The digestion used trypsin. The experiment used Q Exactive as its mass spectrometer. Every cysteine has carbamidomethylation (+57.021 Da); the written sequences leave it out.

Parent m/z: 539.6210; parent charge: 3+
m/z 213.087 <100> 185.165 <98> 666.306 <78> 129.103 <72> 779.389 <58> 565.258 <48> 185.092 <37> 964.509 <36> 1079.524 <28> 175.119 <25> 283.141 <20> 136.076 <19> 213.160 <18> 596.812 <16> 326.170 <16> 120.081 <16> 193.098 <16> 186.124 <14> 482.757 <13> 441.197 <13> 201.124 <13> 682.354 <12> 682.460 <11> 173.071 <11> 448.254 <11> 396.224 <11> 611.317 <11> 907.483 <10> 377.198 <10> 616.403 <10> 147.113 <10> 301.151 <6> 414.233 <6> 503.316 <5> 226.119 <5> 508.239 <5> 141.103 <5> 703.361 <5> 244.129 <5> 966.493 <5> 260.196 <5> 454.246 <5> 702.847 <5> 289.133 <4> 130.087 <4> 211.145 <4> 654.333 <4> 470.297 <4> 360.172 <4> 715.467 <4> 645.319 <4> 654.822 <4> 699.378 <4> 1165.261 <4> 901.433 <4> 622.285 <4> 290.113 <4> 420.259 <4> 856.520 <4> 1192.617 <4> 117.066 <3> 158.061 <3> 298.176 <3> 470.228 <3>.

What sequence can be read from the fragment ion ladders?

The precursor sits at m/z 539.6210 with charge 3+, so the neutral mass is 1615.841 Da.

The y series goes from the C-terminus, and its starting value is water plus a proton (19.018):
y1 175.119: +156.101 = R
y3 377.198: +202.079 = a gap that could be A + M, or T + T
y4 508.239: +131.041 = M
y5 565.258: +57.019 = G
y6 666.306: +101.048 = T
y7 779.389: +113.083 = L/I
y8 907.483: +128.094 = K
y9 964.509: +57.026 = G
y10 1079.524: +115.015 = maybe D
y11 1192.617: +113.093 = L/I
Subtract the last y ion from the whole peptide (MH+): 424.23 = an open gap

These singly charged ions give only part of the sequence: <424.23>L<115.015>GKLTGM<202.079>R. Leu and Ile weigh the same, so both are written L.

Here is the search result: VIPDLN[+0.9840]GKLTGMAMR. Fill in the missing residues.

Gap 424.23 -> VIPD (424.232)
Gap 115.015 -> N[+0.9840] (115.027)
Gap 202.079 -> AM (202.078)
Its calculated mass is 1615.843 Da, and the precursor gives 1615.841.

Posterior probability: 99%
What each peak is: 213.09 internal PD; 185.17 a2; 666.31 y6; 779.39 y7; 565.26 y5; 185.09 internal PD-28; 964.51 y9; 1079.52 y10; 175.12 y1; 213.16 b2; 596.81 y11(2+); 326.17 internal IPD; 186.12 internal GK; 482.76 y9(2+); 441.20 internal PDLN[+0.9840]; 907.48 y8; 377.20 y3; 301.15 internal N[+0.9840]GK; 414.23 internal LN[+0.9840]GK; 508.24 y4; 454.25 y8(2+); 702.85 y13(2+); 289.13 y2-17; 211.15 internal IP; 360.17 y3-17; 645.32 y12-18(2+); 1192.62 y11